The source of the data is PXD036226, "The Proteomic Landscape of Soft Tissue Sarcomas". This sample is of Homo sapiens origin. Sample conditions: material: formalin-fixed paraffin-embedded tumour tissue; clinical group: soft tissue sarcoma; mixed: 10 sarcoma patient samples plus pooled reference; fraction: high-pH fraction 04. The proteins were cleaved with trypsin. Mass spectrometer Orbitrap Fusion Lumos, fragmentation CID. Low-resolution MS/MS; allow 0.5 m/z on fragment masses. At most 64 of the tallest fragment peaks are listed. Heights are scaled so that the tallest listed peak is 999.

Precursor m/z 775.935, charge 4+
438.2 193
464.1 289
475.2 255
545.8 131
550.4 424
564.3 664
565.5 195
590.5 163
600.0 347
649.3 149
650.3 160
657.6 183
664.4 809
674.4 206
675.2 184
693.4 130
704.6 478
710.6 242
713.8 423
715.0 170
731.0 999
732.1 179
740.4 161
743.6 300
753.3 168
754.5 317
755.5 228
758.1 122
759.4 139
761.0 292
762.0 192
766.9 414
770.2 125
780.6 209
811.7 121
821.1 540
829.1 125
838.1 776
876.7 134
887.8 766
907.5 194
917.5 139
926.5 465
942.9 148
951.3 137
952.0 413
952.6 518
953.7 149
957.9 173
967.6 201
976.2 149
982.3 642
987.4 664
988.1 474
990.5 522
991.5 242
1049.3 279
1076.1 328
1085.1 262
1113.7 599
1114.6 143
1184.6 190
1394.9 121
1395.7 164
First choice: no reliable match
Measured neutral mass: 3099.711 Da